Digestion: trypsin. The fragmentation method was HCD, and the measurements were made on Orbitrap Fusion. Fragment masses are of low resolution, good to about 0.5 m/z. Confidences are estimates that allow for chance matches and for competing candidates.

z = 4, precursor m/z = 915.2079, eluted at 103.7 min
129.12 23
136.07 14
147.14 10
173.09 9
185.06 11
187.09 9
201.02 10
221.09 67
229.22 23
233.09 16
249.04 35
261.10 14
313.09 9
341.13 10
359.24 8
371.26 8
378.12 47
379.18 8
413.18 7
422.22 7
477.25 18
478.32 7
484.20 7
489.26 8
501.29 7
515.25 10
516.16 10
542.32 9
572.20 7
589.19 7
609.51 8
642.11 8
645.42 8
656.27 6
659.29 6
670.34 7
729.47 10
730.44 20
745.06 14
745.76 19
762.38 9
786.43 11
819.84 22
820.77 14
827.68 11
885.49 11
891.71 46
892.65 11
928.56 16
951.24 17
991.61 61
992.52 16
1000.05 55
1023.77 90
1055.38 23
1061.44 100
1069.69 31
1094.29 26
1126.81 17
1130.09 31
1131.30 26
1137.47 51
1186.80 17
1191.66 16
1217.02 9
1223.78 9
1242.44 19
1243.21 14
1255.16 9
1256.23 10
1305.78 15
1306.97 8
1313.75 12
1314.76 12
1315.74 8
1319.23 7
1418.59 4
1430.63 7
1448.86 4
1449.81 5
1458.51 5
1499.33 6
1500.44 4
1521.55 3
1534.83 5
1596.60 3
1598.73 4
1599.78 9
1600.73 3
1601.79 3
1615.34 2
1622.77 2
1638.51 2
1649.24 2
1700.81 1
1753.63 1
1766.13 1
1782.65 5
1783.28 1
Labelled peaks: 147.14 y1 +K, 422.22 y3 +FK, 1055.38 y8, 642.11 y10 2+ +IN, 819.84 y13 2+ +SRL, 951.24 y15 2+ +FD, 1130.09 y19 2+, 1186.80 y20 2+ +L, 1255.16 y21 2+ +H, 1305.78 y22 2+ +T, 1448.86 y25 2+ +NGD, 1499.33 y26 2+ +T, 1000.05 y26 3+, 1023.77 y27 3+ +A, 1061.44 y28 3+ +L, 1094.29 y29 3+ +V, 1137.47 y30 3+ +E, 249.04 b2 +TF, 378.12 b3 +E, 477.25 b4 +V, 762.38 b7 +LAT, 129.12 y1-H2O, 572.20 b5-H2O, 221.09 a2, 136.07 imm(Y), 379.18 b3 iso1, 478.32 b4 iso1
Possible peptides: {"TFEVLATNGDTHLGGEDFDSRLINYLVEEFKK": "99%"}
Molecular formula: C164H249N41O54
Monoisotopic mass: 3656.7999 Da
Precursor mass error: +0.7 ppm
Backbone bonds with an ion: 16 of 31
Neutral mass: 3656.802 Da